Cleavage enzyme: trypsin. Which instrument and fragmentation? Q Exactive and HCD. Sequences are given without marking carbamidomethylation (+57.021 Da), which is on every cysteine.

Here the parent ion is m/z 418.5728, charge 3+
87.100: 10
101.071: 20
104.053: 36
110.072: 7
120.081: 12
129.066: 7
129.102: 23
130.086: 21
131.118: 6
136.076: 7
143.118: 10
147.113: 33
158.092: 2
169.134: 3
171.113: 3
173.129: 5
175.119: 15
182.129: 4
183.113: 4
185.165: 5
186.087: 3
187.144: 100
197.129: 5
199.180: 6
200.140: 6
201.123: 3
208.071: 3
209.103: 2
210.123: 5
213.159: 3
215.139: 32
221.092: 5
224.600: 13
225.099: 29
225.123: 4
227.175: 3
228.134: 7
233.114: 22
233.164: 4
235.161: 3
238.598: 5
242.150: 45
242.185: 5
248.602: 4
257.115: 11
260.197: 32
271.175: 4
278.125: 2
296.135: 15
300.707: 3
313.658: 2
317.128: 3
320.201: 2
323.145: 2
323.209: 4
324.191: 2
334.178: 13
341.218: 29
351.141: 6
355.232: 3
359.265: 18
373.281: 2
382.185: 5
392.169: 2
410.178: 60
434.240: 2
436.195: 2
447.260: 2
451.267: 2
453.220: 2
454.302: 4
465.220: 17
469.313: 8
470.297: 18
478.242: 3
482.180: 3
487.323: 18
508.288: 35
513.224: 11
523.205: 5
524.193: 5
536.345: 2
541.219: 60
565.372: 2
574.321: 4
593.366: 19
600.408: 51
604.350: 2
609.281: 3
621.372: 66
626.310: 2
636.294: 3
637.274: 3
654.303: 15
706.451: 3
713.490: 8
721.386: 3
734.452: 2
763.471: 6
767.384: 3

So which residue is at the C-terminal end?
Lysine (K).

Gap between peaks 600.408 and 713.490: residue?
Spacing 113.082 -> leucine or isoleucine (L/I), residue mass 113.084.

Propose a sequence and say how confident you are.
SHANMLLQVLK, 99%

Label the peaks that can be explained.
{"y1 +K": 147.113, "y2 +L": 260.197, "y3 +V": 359.265, "y4 +Q": 487.323, "y5 +L": 600.408, "y5^2": 300.707, "y6 +L": 713.490, "b2 +SH": 225.099, "b3 +A": 296.135, "b4 +N": 410.178, "b5 +M": 541.219, "b6 +L": 654.303, "b7 +L": 767.384, "y1-H2O": 129.102, "y1-NH3": 130.086, "y2-H2O": 242.185, "y4-H2O": 469.313, "y4-NH3": 470.297, "b3-H2O": 278.125, "b4-H2O": 392.169, "b5-H2O": 523.205, "b5-NH3": 524.193, "b6-H2O": 636.294, "b6-NH3": 637.274, "a4": 382.185, "a5": 513.224, "a6": 626.310, "internal ANM": 317.128, "internal HAN": 323.145, "internal LQV": 341.218, "internal LLQ": 355.232, "internal LLQV": 454.302, "Imm-Q": 101.071, "Imm-M": 104.053, "Imm-H": 110.072}

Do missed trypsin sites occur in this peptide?
None present.